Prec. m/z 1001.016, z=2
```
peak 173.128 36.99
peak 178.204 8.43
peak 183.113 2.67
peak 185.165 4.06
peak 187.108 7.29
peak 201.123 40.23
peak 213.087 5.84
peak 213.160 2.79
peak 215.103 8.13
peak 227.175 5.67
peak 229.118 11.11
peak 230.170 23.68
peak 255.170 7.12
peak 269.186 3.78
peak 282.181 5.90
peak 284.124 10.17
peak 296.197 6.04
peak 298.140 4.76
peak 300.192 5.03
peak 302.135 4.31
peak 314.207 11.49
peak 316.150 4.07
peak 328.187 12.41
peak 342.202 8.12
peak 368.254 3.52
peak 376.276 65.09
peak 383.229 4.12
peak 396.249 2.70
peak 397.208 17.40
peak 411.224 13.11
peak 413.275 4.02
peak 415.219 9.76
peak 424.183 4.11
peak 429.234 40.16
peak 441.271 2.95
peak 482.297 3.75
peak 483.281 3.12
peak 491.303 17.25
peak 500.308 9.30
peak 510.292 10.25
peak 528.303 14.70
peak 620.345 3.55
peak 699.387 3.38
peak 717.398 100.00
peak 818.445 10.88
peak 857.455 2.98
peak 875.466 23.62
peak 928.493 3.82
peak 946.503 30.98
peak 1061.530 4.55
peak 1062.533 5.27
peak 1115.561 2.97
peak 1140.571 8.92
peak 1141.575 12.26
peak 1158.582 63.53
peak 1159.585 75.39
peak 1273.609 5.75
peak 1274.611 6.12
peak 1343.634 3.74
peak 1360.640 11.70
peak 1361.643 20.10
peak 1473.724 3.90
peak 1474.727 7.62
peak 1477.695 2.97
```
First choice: SLLDVISDPDAGTPEDK[TMT6plex] [almost certain, 99%]
PTMs: a TMT 6/10/11-plex tag on K17
Elemental formula: C83[13C]4H142N19[15N]O33
Calculated mass: 2000.0153 Da
Explained intensity: 88%
Bonds covered: 15 of 16
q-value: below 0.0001
Protein's organism: Mus musculus
Observed mass: 2000.017 Da
Assigned peaks:
* 376.276 = y1
* 491.303 = y2
* 620.345 = y3
* 717.398 = y4
* 818.445 = y5
* 875.466 = y6
* 946.503 = y7
* 1061.530 = y8
* 1158.582 = y9
* 1273.609 = y10
* 1360.640 = y11
* 1473.724 = y12
* 201.123 = b2
* 314.207 = b3
* 429.234 = b4
* 528.303 = b5
* 699.387 = y4-H2O
* 857.455 = y6-H2O
* 928.493 = y7-H2O
* 1140.571 = y9-H2O
* 183.113 = b2-H2O
* 296.197 = b3-H2O
* 411.224 = b4-H2O
* 510.292 = b5-H2O
* 173.128 = a2
* 500.308 = a5
* 185.165 = int VI-CO
* 187.108 = int DV-CO
* 213.087 = int DP
* 213.160 = int VI
* 215.103 = int DV
* 227.175 = int LL
* 229.118 = int LD
* 282.181 = int VIS-H2O
* 284.124 = int PDA
* 298.140 = int ISD-H2O
* 300.192 = int VIS
* 316.150 = int ISD
* 328.187 = int LDV
* 342.202 = int LLD
* 415.219 = int DVIS
* 441.271 = int LLDV
* 230.170 = whole tag
* 1062.533 = y8 13C
* 1141.575 = y9-H2O 13C
* 1159.585 = y9 13C
* 1274.611 = y10 13C

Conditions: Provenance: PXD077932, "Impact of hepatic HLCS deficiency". The biological source of the sample is Mus musculus. The sample: run type: fraction series; material: liver; genotype: Hlcs floxed; time: 24 h fasted; tmt mix: eGFP-injected control and iCre-injected Hlcs liver knockout; fraction: 23. Protein cleavage by trypsin. Spectra from Orbitrap Fusion Lumos, fragmentation method HCD.